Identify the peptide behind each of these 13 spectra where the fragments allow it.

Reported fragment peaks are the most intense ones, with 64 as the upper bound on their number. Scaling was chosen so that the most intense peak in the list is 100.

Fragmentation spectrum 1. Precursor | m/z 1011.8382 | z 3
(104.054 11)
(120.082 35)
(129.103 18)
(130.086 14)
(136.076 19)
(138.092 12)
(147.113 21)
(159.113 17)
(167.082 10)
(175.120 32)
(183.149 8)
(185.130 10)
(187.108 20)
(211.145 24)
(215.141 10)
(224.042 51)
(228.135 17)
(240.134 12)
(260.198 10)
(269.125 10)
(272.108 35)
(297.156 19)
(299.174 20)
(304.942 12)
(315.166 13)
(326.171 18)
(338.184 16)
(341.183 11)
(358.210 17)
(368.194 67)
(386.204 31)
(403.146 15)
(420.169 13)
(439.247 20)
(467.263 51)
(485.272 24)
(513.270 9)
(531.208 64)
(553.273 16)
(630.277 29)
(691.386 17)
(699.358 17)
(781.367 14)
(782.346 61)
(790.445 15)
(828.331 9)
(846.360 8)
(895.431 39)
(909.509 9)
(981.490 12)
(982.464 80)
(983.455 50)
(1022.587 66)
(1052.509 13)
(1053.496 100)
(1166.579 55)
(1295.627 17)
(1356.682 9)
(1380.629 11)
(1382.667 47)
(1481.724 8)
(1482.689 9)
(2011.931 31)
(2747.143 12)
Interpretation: SVAGAVVDPLLPC[+71.0371]MQVSELASLNN[+0.9840]NTYR
Estimated confidence: 0.60
Not ruled out: SVAGAVVDPLLPC[+71.0371]MQVSELASLN[+0.9840]NNTYR (confidence 0.25)
Ion assignments for the first candidate:
y9	1053.496
y8	982.464
b5-H2O	368.194
b11	1022.587
internal PC[+71.0371]MQ	531.208
y6	782.346
y10	1166.579
b6-H2O	467.263
y12	1382.667
y7	895.431
internal PC[+71.0371]	272.108
y1	175.120
b5	386.204
y17	2011.931
internal PC[+71.0371]MQV	630.277
b6	485.272
internal PL	211.145
internal VAGA	299.174
b2	187.108
immonium Y	136.076
b4-H2O	297.156
internal DPL	326.171
a2	159.113
a5	358.210
internal QV	228.135
y11	1295.627
y2	338.184
y4	553.273
internal PC[+71.0371]M	403.146
b4	315.166
b3-H2O	240.134
immonium M	104.054
internal LA	185.130
b10	909.509
internal PL-CO	183.149
y13	1481.724

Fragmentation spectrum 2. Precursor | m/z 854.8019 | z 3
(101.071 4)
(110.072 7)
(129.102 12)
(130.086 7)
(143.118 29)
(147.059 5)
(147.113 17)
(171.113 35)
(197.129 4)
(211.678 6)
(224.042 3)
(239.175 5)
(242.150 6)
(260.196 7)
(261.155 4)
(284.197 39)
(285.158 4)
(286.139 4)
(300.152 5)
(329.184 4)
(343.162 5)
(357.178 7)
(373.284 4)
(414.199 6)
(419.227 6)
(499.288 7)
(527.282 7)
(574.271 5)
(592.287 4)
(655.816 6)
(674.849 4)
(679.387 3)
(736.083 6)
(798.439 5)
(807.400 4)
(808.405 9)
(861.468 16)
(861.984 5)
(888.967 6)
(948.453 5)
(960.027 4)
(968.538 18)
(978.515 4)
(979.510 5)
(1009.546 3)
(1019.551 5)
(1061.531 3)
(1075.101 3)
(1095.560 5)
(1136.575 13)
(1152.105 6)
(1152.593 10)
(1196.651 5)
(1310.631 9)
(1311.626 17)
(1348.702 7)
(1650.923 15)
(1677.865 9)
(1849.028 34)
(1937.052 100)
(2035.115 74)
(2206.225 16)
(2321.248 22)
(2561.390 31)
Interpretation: GLADGLVSGAAHSTADTVRPALQ[Deamidated]IIK
Estimated confidence: 0.75
Not ruled out: something else (confidence 0.25)
Ion assignments:
y19	1937.052
b2	171.113
a2	143.118
y23	2321.248
y1	147.113
y22	2206.225
y15	1650.923
b13	1136.575
y1-H2O	129.102
a6	499.288
y2	260.196
b4	357.178
b6	527.282
y1-NH3	130.086
immonium H	110.072
b5	414.199
b3	242.150
b24(2+)	1152.105
y24(2+)	1196.651
b23(2+)	1095.560
internal DGL	286.139
y19-H2O(2+)	960.027
y3	373.284
a4	329.184
y21(2+)	1075.101
y20-H2O(2+)	1009.546

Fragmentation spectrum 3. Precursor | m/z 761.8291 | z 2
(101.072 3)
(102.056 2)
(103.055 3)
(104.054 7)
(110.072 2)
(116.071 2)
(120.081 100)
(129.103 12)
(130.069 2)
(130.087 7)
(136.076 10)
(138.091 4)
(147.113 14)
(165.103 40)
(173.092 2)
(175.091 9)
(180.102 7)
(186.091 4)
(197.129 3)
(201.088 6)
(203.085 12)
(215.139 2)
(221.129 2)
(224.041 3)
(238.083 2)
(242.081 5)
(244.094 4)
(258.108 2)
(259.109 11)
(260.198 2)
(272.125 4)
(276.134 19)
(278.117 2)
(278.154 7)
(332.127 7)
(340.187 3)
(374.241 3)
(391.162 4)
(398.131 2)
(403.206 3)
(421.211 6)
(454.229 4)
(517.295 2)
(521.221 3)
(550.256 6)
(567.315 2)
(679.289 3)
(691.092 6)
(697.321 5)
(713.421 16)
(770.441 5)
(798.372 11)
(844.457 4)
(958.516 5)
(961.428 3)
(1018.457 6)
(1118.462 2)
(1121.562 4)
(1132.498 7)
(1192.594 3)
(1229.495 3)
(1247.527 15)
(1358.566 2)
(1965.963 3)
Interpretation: FQDNGYTFEE[Methyl]MK
Estimated confidence: 0.90
Chemical formula: C68H95N15O23S
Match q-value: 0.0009
Ion assignments:
immonium F	120.081
b2	276.134
y10	1247.527
y1	147.113
y1-H2O	129.103
b2-NH3	259.109
y6	798.372
immonium Y	136.076
y2	278.154
y1-NH3	130.087
y9	1132.498
immonium M	104.054
y3	421.211
y8	1018.457
y4	550.256
y5	697.321
b3	391.162
internal QD	244.094
y11-H2O(2+)	679.289
y3-H2O	403.206
immonium Q	101.072
y7	961.428
immonium E	102.056
y11-NH3	1358.566

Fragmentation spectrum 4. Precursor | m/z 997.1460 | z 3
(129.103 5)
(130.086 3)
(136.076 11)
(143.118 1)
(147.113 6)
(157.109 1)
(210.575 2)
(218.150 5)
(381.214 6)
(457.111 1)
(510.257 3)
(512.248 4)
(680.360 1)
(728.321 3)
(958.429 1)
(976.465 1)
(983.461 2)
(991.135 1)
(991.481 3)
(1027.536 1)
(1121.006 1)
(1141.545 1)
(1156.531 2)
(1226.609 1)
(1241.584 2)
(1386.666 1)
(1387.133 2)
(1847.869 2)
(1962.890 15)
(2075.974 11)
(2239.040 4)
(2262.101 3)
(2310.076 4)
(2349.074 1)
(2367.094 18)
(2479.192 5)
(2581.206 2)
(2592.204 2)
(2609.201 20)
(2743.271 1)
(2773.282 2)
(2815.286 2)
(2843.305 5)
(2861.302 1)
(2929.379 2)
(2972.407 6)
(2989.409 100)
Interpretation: RPE[Methyl]DTDMVIFRENTEDIYAGIEYAK
Estimated confidence: 0.50
Not ruled out: RPED[Methyl]TDMVIFRENTEDIYAGIEYAK (confidence 0.30); R[Methyl]PEDTDMVIFRENTEDIYAGIEYAK (confidence 0.05); something else (confidence 0.15)
Ion assignments for the first candidate:
precursor	2989.409
b22	2609.201
b20	2367.094
b16	1962.890
immonium Y	136.076
b17	2075.974
y3	381.214
y1	147.113
y2	218.150
y1-H2O	129.103
b24	2843.305
b18	2239.040
b19	2310.076
b4	512.248
y4	510.257
y1-NH3	130.086
b6	728.321
y19	2262.101
precursor-NH3(3+)	991.481
b22-NH3	2592.204
b15	1847.869
y24-H2O	2815.286
y9	1027.536
y6	680.360
precursor-H2O(3+)	991.135
b20-H2O	2349.074
b8	958.429

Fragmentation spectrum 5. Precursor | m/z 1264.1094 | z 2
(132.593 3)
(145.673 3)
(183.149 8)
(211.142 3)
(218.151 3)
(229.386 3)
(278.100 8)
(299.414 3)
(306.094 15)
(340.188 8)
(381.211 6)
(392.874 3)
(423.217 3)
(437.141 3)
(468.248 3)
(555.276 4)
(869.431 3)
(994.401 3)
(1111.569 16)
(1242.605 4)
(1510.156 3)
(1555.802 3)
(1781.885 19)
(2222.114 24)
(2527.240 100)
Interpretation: MC[Propionamide]PIETPEGPNIGLINSLSSYAK, carrying a sodium ion in place of a proton (+21.982 Da) at an undetermined site
Estimated confidence: 0.40
Not ruled out: something else (confidence 0.60)
Ion assignments:
y21	2222.114
y17	1781.885
y21(2+)	1111.569
b2	306.094
a2	278.100
internal PIE	340.188
internal PI-CO	183.149
y3	381.211
y5	555.276
b8	994.401
y2	218.151
y4	468.248
y8	869.431
internal PI	211.142

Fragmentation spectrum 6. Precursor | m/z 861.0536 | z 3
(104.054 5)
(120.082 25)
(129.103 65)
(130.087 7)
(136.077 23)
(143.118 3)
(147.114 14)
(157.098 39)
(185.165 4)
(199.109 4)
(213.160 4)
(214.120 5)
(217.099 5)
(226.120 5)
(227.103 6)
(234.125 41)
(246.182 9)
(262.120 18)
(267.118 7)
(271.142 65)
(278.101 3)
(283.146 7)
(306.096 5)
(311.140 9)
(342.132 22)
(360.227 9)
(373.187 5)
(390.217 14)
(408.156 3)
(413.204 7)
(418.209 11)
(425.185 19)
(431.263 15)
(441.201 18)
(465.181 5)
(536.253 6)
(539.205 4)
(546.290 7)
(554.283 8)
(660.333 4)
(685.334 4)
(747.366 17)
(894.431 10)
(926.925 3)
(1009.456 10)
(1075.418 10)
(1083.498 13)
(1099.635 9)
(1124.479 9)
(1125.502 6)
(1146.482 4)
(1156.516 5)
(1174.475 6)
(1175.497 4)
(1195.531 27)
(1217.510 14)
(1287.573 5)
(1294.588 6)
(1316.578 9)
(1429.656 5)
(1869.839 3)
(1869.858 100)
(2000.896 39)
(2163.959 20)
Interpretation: GVNFYMPEDVLVADDFSNDANVK and a sodium ion in place of a proton (+21.982 Da), position not fixed by the fragments
Estimated confidence: 0.90
Ion assignments:
a2	129.103
b3	271.142
internal NF-CO	234.125
b2	157.098
y18	2000.896
y11	1195.531
immonium F	120.082
immonium Y	136.077
y19	2163.959
internal NFY	425.185
internal NF	262.120
y7	747.366
y4	431.263
a4	390.217
y1	147.114
b4	418.209
y8	894.431
y9	1009.456
b9	1075.418
y10	1124.479
internal FY	311.140
y2	246.182
y3	360.227
y5	546.290
internal FY-CO	283.146
y1-NH3	130.087
y12	1294.588
b10	1174.475
b11	1287.573
internal VN	214.120
immonium M	104.054
internal VL	213.160
internal VL-CO	185.165
y6	660.333
y17-NH3(2+)	926.925
y17	1869.839

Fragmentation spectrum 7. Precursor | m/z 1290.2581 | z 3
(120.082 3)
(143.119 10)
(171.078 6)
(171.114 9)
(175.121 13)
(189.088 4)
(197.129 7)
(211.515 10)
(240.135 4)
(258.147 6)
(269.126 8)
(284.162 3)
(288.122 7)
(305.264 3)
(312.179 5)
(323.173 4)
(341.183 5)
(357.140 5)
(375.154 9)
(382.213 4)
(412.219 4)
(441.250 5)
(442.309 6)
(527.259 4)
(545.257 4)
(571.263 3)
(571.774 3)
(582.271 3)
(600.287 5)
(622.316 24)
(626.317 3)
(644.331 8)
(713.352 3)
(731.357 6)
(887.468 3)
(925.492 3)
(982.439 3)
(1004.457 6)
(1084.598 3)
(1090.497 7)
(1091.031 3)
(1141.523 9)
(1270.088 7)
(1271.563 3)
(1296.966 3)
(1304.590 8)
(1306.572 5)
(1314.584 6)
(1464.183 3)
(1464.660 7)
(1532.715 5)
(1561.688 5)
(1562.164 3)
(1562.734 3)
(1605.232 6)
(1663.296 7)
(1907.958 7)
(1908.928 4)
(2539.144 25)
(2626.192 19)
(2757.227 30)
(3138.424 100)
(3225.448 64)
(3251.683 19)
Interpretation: GLSTADVSPNGIMSPFDESMTSLNLYHD[Dehydrated]GIDFYHR
Estimated confidence: 0.20
Not ruled out: GLSTADVSPNGIMSPFDESMTSLNLYHDGID[Dehydrated]FYHR (confidence 0.20); something else (confidence 0.60)
Ion assignments for the first candidate:
y27	3138.424
y28	3225.448
y23	2757.227
y21	2539.144
y4	622.316
y22	2626.192
y1	175.121
a2	143.119
internal STAD	375.154
b2	171.114
y9	1141.523
y10	1304.590
internal PNG	269.126
b7	644.331
y21(2+)	1270.088
y18(2+)	1090.497
internal TAD	288.122
b3	258.147
internal ST-H2O	171.078
b8	731.357
y8	1004.457
y2	312.179
internal PNGIMS	600.287
b4-H2O	341.183
b6	545.257
internal ST	189.088
b3-H2O	240.135
internal PNGI	382.213
b5-H2O	412.219
y25(2+)	1464.183
immonium F	120.082
b7-H2O	626.317
internal VSP	284.162
y9(2+)	571.263
b8-H2O	713.352
b11-NH3	982.439

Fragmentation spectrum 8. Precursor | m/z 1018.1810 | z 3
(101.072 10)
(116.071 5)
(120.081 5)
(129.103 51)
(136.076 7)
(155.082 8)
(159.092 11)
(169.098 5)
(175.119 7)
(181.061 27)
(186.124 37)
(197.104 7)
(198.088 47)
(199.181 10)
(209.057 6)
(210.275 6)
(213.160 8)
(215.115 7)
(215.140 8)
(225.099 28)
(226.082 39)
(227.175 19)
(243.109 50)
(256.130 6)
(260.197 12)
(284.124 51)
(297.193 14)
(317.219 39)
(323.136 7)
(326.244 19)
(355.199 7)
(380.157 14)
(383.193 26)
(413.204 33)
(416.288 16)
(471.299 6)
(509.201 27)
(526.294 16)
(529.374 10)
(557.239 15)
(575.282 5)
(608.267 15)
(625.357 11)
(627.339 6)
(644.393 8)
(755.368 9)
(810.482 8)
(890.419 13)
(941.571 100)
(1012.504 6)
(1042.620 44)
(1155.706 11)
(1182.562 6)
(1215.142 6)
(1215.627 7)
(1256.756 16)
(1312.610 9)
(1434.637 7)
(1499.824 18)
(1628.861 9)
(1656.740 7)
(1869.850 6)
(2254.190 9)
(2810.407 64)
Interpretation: QNPGEVC[+71.0371]PAKWE[+14.0157]EGGETLTPSLDLVGKI
Estimated confidence: 0.20
Not ruled out: QNPGEVC[+71.0371]PAKWEE[+14.0157]GGETLTPSLDLVGKI (confidence 0.15); something else (confidence 0.65)
Ion assignments for the first candidate:
y9	941.571
y26	2810.407
internal PGE	284.124
b2	243.109
y10	1042.620
b2-NH3	226.082
y3	317.219
internal GK	186.124
internal PSLD	413.204
b2-H2O	225.099
b5-NH3	509.201
internal PGEV	383.193
y15	1499.824
y4	416.288
y12	1256.756
internal PGEVC[+71.0371]	557.239
b6-NH3	608.267
b4-NH3	380.157
internal PAK	297.193
y2	260.197
immonium W	159.092
internal PSLDLV	625.357
y11	1155.706
y5	529.374
a1	101.072
y21	2254.190
y16	1628.861
internal PG	155.082
internal TL	215.140
internal LV	213.160
y6	644.393
a2	215.115
b3-NH3	323.136
precursor-NH3(3+)	1012.504
internal PA	169.098

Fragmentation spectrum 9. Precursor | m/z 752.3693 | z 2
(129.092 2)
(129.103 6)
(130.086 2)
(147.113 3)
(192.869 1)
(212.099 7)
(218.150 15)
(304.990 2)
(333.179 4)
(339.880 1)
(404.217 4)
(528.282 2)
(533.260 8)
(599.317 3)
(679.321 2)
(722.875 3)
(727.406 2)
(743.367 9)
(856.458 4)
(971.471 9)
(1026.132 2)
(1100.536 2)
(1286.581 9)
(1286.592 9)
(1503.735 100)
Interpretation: RLEEAKEN[Deamidated]EADAK
Estimated confidence: 0.99
Chemical formula: C61H102N18O26
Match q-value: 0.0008
Ion assignments:
precursor	1503.735
y2	218.150
b8	971.471
b11	1286.581
precursor-H2O(2+)	743.367
y5	533.260
y1-H2O	129.103
y4	404.217
y3	333.179
b7	856.458
y1	147.113
b5	599.317
b6	727.406
b4	528.282
b9	1100.536
b12(2+)	679.321
y1-NH3	130.086

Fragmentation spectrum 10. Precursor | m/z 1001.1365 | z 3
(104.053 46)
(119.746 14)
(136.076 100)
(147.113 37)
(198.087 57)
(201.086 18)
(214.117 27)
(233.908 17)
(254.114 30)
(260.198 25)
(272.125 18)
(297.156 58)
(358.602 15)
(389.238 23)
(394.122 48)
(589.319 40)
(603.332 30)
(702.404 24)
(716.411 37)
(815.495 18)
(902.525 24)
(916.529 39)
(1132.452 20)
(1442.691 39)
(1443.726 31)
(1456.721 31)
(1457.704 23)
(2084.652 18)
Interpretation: EAAGNETAEQMVQSVYDDFTVIAE[Methyl]ELK
Estimated confidence: 0.35
Not ruled out: something else (confidence 0.65)
Ion assignments:
immonium Y	136.076
internal YDD	394.122
immonium M	104.053
y8	916.529
y6	716.411
y1	147.113
y12	1456.721
y5	603.332
b3-H2O	254.114
y2	260.198
y3	389.238
b11	1132.452
b2	201.086
y7	815.495
b3	272.125

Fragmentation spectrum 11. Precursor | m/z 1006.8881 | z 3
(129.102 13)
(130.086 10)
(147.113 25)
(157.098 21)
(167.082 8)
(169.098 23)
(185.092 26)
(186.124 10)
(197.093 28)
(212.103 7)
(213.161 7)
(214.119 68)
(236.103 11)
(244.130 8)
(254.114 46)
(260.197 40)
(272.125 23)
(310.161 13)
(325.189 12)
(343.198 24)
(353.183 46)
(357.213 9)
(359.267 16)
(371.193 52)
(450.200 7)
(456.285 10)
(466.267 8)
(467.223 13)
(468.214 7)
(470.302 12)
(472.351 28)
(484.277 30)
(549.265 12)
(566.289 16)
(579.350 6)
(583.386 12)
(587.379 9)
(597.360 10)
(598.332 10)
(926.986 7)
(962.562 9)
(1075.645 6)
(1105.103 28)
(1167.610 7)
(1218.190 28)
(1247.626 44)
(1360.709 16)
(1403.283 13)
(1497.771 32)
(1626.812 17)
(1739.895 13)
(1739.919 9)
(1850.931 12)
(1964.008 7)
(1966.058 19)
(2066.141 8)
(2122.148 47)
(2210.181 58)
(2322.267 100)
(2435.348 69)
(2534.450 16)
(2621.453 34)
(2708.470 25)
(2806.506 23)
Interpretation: VNPSSVILSGVLLLEHLGW[Dioxidation]NEAADLVIK
Estimated confidence: 0.80
Not ruled out: something else (confidence 0.20)
Ion assignments:
y21	2322.267
y22	2435.348
b2	214.119
internal PSSV	371.193
y19	2122.148
internal PSS-H2O	254.114
y11	1247.626
y2	260.197
y24	2621.453
y13	1497.771
internal PSSVI	484.277
y20(2+)	1105.103
b2-NH3	197.093
y4	472.351
y22(2+)	1218.190
internal PS	185.092
y25	2708.470
y1	147.113
internal PSS	272.125
internal GV	157.098
y17	1966.058
y14	1626.812
y3	359.267
y12	1360.709
y23	2534.450
b6-H2O	566.289
y15	1739.895
y26(2+)	1403.283
b5-H2O	467.223
y1-H2O	129.102
y1-NH3	130.086
a2	186.124
internal PSSVIL	597.360
internal LSGV	357.213
y5	587.379
internal SGV	244.130
internal PS-H2O	167.082
internal NP	212.103
y16(2+)	926.986
b5-NH3	468.214
internal VI	213.161

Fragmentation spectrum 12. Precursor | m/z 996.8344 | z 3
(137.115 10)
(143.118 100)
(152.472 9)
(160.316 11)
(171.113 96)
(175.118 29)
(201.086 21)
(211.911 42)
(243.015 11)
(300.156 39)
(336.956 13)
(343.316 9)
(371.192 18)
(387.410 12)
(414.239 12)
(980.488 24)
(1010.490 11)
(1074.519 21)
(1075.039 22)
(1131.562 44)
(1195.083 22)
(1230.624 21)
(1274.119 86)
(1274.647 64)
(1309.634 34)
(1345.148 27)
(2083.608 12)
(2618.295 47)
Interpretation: GLEAASAQLE[Methyl]VIQIEGQAADYEDRIER
Estimated confidence: 0.10
Not ruled out: GLEAASAQLEVIQIE[Methyl]GQAADYEDRIER (confidence 0.10); GLEAASAQLEVIQIEGQAAD[Methyl]YEDRIER (confidence 0.05); something else (confidence 0.75)
Ion assignments for the first candidate:
a2	143.118
b2	171.113
y22(2+)	1274.119
y23	2618.295
b3	300.156
y23(2+)	1309.634
y1	175.118
y7	980.488
y20(2+)	1195.083
y21(2+)	1230.624
y18(2+)	1074.519
internal EA	201.086
b4	371.192

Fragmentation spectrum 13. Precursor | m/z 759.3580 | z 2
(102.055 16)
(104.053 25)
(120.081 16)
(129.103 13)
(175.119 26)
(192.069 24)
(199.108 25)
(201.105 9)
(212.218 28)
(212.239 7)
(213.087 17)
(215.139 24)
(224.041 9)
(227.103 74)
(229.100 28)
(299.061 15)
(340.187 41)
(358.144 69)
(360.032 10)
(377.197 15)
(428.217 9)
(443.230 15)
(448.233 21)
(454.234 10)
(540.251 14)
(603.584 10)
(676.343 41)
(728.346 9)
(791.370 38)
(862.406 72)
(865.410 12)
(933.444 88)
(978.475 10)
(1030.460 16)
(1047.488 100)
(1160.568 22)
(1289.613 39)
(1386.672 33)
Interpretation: not identified

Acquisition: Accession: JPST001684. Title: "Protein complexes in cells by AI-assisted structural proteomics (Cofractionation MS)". Sample source (organism): Bacillus subtilis subsp. subtilis str. 168. Digestion: trypsin. The experiment used Q Exactive as its mass spectrometer.